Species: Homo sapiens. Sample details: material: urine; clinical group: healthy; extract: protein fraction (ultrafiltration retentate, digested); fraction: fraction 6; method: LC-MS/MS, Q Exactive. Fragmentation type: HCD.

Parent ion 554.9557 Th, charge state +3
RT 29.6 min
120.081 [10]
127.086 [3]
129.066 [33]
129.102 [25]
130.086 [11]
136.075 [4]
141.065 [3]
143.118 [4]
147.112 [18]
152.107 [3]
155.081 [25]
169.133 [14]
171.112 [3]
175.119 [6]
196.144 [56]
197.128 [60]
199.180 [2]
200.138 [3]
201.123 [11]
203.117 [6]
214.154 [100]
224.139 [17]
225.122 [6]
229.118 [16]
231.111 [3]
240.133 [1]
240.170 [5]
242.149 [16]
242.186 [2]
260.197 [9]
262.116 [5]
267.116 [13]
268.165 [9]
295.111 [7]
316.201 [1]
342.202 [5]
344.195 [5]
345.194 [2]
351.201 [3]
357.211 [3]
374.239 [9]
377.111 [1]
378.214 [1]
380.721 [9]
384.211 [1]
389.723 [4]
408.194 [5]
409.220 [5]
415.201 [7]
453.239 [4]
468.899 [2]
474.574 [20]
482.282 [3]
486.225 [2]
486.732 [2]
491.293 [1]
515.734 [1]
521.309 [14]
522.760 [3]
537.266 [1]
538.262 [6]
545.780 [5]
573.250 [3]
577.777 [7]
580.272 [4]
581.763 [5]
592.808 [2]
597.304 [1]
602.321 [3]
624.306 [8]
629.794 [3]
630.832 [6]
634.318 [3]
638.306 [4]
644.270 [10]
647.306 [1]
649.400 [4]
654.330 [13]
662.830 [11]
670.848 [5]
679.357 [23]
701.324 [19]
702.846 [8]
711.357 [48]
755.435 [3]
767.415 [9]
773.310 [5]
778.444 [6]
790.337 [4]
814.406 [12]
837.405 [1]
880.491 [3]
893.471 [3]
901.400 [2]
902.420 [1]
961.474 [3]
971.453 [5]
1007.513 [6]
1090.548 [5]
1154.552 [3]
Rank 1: QIPGIM[Oxidation]NDEKFNLK, probability 99%
Molecular formula: C73H119N19O23S | Calculated mass: 1661.8447 Da | Share of listed intensity explained: 49% | Cleavages seen: 12 of 13 | Protein match: Hepatitis A virus cellular receptor 2 (HAVCR2, Q8TDQ0) | Residues: 113-126 | Organism: Homo sapiens | Order not shown by the fragments: Q1-I2
Ions assigned: 120.08 imm(F); 129.10 y1-18; 130.09 y1-17; 147.11 y1; 214.15 a2; 224.14 b2-18; 225.12 b2-17; 242.15 b2; 242.19 y2-18; 260.20 y2; 268.17 internal-IPG; 357.21 y3-17; 374.24 y3; 377.11 internal-M[Oxidation]ND; 378.21 b4-18; 380.72 y6-18^2; 389.72 y6^2; 415.20 internal-PGIM[Oxidation]; 474.57 y12^3; 491.29 b5-18; 521.31 y4; 545.78 y9-64^2; 577.78 y9^2; 602.32 y10-64^2; 630.83 y11-64^2; 634.32 y10^2; 644.27 internal-PGIM[Oxidation]ND; 649.40 y5; 662.83 y11^2; 679.36 y12-64^2; 702.85 y12-17^2; 711.36 y12^2; 778.44 y6; 893.47 y7; 1007.51 y8; 1090.55 y9-64; 1154.55 y9